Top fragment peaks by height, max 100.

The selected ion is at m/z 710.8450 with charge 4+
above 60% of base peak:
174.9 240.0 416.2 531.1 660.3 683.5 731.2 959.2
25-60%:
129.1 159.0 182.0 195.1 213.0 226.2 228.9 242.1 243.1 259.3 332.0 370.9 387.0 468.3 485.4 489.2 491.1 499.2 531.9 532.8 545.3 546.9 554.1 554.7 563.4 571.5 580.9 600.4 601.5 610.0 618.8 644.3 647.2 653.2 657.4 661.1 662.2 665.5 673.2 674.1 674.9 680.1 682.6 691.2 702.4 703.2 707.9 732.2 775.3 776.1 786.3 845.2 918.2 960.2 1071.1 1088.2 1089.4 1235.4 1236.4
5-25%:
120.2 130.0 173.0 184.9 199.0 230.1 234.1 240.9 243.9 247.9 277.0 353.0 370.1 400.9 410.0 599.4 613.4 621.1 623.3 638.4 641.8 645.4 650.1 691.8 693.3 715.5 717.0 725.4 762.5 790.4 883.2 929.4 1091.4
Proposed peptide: QKGTQLHEANQQLQFEN[Deamidated]NAEDLQR (60%); or QKGTQLHEAN[Deamidated]QQLQFENNAEDLQR (15%); or QKGTQLHEANQQLQFENN[Deamidated]AEDLQR (10%)
The peaks do not settle the modification site.
From protein: Spectrin alpha chain, erythrocytic 1 (SPTA1, P02549); Observed mass: 2839.351 Da
Assigned peaks (first sequence): 174.9 y1 +R, 416.2 y3 +LQ, 531.1 y4 +D, 660.3 y5 +E, 731.2 y6 +A, 845.2 y7 +N, 1236.4 y10 +FEN[Deamidated], 129.1 b2²⁺ +QK, 554.1 b10²⁺, 1235.4 b11 +Q, 1091.4 b19²⁺, 240.0 b2-NH3, 775.3 b7-H2O, 228.9 a2, 545.3 y9²⁺ or b10-H2O²⁺, 618.8 y10²⁺ or b11²⁺, 682.6 b12²⁺ or y11²⁺, 531.9 y4 13C, 732.2 y6 13C

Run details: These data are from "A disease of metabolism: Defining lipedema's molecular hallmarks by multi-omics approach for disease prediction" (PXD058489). Taxon: Homo sapiens. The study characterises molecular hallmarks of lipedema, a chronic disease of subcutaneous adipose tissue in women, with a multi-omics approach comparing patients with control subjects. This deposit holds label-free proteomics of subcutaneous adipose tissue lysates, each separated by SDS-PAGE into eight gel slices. Enzyme: trypsin. The instrument used was Orbitrap Fusion Lumos. MS2 resolution: low (0.5 m/z tolerance).